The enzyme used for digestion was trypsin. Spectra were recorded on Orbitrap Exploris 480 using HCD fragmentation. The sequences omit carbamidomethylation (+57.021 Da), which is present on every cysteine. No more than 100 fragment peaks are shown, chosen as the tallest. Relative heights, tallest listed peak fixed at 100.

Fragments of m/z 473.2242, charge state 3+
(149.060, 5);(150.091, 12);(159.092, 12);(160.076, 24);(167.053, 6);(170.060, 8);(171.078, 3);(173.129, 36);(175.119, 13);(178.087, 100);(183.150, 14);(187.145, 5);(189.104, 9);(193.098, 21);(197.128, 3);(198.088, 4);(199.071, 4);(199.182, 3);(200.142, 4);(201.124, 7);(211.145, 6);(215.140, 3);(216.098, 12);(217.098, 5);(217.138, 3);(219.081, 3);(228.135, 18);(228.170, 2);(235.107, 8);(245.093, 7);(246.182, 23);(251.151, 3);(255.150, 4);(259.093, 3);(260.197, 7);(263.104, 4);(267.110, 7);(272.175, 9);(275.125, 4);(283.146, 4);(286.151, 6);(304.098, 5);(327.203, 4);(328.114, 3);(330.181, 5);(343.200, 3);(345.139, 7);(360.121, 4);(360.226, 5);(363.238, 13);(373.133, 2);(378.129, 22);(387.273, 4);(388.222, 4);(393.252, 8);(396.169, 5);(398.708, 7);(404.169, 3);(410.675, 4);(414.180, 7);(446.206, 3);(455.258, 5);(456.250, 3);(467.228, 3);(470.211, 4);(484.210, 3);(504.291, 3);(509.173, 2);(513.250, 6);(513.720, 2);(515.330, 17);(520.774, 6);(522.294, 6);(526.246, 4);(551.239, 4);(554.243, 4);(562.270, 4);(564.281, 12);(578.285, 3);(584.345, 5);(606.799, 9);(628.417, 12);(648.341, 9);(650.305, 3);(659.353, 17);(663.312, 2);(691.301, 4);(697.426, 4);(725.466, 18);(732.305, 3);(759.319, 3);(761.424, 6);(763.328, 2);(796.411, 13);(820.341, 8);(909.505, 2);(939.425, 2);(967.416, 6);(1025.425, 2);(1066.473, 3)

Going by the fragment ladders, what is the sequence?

Precursor: m/z 473.2242; charge: 3+; neutral mass: 1416.651 Da.

y ions in order from the C-terminus, measured from water plus a proton (19.018):
y2 246.182: +227.164 = a gap (could be K + V, in either order)
y3 393.252: +147.070 = F
y4 522.294: +129.042 = E
y5 659.353: +137.059 = H
y6 796.411: +137.058 = H
y7 909.505: +113.094 = L/I
MH+ minus the last y ion: 508.15 = an unresolved gap

Starting from a proton (1.007), the b series reads from the N-terminus:
b2 263.104: +262.097 = a gap (could be D + F, or M + M, in either order)
b3 378.129: +115.025 = D
b4 509.173: +131.044 = M
b6 759.319: +250.146 = a gap (could be H + L/I, in either order)
b8 1025.425: +266.106 = a gap (could be E + H, in either order)
Interval from the last b ion to the full peptide (MH+ less H2O): 374.22 = an unresolved gap

Result: (262.097 Da)DMLHHEF(227.164 Da), incomplete where a mass is shown. L stands for leucine or isoleucine, which have the same mass.

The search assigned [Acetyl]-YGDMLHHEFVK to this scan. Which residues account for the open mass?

Gap 262.097 -> [Acetyl]-YG (262.095)
Gap 227.164 -> VK (227.163)
Calculated mass 1416.650 Da; observed 1416.651 Da.

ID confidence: 85%
Peak labels: 178.087 (a1), 197.128 (y3++), 228.170 (y2-H2O), 235.107 (a2), 245.093 (b2-H2O), 246.182 (y2), 263.104 (b2), 304.098 (int GDM), 330.181 (y5++), 360.121 (b3-H2O), 378.129 (b3), 393.252 (y3), 396.169 (int HEF-H2O), 398.708 (y6++), 404.169 (int HHE), 414.180 (int HEF), 455.258 (y7++), 467.228 (prec-H2O+++), 504.291 (y4-H2O), 509.173 (b4), 513.250 (int HEFV), 520.774 (y8++), 522.294 (y4), 551.239 (int HHEF), 578.285 (y9++), 606.799 (y10++), 659.353 (y5), 759.319 (b6), 796.411 (y6), 909.505 (y7), 1025.425 (b8)